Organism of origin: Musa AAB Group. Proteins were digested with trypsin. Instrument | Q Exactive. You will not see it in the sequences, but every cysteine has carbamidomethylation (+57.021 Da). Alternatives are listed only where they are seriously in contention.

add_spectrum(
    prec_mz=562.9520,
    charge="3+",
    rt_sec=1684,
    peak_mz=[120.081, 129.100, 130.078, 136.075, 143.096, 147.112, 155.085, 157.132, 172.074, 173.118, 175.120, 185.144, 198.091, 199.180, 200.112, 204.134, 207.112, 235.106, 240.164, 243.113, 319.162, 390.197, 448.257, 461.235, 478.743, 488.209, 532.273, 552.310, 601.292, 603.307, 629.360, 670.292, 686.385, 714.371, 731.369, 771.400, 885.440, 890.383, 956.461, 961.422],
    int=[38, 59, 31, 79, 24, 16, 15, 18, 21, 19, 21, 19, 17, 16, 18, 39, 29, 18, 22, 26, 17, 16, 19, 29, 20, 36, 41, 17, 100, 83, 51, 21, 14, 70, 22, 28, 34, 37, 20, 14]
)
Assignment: RTDDLIGNAQAAAADGK
Match probability: 99%
Close rivals: none close
Modified residues: none
Theoretical neutral mass: 1685.8333 Da
Mass error: +0.5 ppm
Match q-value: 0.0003
Order taken from the database: R1-D4
Assigned peaks:
147.112 → y1
204.134 → y2
319.162 → y3
390.197 → y4
461.235 → y5
532.273 → y6
603.307 → y7
731.369 → y8
488.209 → b4
601.292 → b5
714.371 → b6
771.400 → b7
885.440 → b8
478.743 → b9(2+)
129.100 → y1-H2O
686.385 → a6